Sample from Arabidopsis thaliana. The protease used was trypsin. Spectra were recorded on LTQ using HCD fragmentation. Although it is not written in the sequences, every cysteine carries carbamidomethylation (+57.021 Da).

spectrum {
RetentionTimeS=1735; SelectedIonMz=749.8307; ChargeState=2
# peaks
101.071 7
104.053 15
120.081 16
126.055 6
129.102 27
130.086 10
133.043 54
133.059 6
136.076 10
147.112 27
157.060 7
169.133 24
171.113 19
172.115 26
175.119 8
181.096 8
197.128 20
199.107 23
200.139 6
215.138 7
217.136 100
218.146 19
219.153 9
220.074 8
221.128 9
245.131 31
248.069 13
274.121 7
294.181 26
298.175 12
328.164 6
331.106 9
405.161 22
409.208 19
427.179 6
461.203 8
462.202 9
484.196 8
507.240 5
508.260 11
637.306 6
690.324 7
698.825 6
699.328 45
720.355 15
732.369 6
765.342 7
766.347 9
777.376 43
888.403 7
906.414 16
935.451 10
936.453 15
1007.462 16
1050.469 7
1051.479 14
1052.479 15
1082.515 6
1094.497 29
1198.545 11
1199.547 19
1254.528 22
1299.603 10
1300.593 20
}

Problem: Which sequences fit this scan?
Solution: {"MLCSTEGPDVDFK": 0.99}

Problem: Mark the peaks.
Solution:
104.05,imm M
120.08,imm F
129.10,y1-H2O+
130.09,y1-NH3+
133.04,imm C(cam)
147.11,y1+
217.14,a2+
220.07,int(CS-CO)
245.13,b2+
248.07,int(CS)
274.12,int(LC)
294.18,y2+
405.16,b3+
409.21,y3+
427.18,int(PDVD)
462.20,int(LCST)
720.36,y6+
777.38,y7+
888.40,y8-H2O+
906.41,y8+
1007.46,y9+
1094.50,y10+
1254.53,y11+

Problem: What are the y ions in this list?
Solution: y1, y2, y3, y6, y7, y8, y9, y10 and y11.

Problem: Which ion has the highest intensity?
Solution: m/z 217.136 is due to a2+, that is, the first 2 residues (ML), charge 1+, minus CO.